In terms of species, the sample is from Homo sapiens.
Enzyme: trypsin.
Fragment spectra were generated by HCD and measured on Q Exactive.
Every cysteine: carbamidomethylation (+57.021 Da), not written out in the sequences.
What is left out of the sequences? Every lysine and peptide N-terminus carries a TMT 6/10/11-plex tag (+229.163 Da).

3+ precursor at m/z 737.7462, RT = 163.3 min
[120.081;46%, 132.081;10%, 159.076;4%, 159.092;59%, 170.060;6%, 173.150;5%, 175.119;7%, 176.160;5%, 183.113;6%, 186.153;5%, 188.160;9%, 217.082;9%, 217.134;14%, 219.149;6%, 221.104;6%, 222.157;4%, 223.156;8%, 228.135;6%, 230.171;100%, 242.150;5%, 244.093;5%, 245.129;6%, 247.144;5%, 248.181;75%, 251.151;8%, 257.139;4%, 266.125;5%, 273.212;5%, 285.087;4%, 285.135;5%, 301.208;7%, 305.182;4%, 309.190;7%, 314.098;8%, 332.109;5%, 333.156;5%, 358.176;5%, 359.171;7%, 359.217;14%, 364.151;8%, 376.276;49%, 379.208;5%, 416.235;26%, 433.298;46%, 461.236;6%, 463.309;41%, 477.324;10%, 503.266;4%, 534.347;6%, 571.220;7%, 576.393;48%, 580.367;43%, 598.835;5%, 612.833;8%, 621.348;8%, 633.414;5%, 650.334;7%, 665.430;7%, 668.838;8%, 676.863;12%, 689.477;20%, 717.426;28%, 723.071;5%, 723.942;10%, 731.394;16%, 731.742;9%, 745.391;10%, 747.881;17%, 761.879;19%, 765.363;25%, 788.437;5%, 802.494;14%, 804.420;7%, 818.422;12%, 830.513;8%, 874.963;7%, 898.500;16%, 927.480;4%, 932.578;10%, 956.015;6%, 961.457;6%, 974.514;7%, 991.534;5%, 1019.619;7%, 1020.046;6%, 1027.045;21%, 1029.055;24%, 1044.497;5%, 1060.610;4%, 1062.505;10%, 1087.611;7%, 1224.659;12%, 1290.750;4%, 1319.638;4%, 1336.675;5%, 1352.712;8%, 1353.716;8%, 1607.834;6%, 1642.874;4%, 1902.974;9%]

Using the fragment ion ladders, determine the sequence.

The neutral mass is 2210.217 Da for the 3+ precursor at m/z 737.7462.

y ions in order from the C-terminus, measured from water plus a proton (19.018):
y1 376.276: +357.258 = K(+229.16)
y2 463.309: +87.033 = S
y3 576.393: +113.084 = L/I
y4 689.477: +113.084 = L/I
y6 932.578: +243.101 = possibly D + Q, or E + N, or G + W
y7 1019.619: +87.041 = S
Mass difference, last y ion to MH+: 1191.61 = a gap, left open

The b ladder begins at 1.007 (a proton) and is read from the N-terminus:
b1 301.208: +300.201 = A with the terminal +229.16
b2 416.235: +115.027 = D
b3 503.266: +87.031 = S
b4 650.334: +147.068 = F
b5 765.363: +115.029 = D
b? 1336.675: +571.312 = a gap, left open

From b 765.363, y 1019.619 and the neutral mass: 427.25 = a gap, left open
From b 1336.675, y 932.578 and the neutral mass: 57.02 = G
From b 1336.675, y 689.477 and the neutral mass: 186.08 = W

Result: ADSFD{427.25}SGWLLSK, incomplete where a mass is shown. Any L could be I.

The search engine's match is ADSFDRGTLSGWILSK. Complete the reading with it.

427.25 Da is RGTL, whose residues add up to 427.254.
The whole peptide comes to 2210.210 Da, against 2210.217 measured.

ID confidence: 99%
Interpreted peaks:
imm(F) 120.081
imm(W) 159.092
y2-H2O 2+ 223.156
intact tag 230.171
a1 273.212
b1 301.208
y1 376.276
b2 416.235
b6 2+ 461.236
y2 463.309
b3 503.266
y3 576.393
b4 650.334
b11 2+ 668.838
y4 689.477
y11 2+ 723.942
p-H2O 3+ 731.742
b12 2+ 761.879
b5 765.363
b13 2+ 818.422
b14 2+ 874.963
y14 2+ 898.500
y6 932.578
y15 2+ 956.015
b7-NH3 961.457
y7 1019.619
b8-NH3 1062.505
b11-NH3 1319.638
b11 1336.675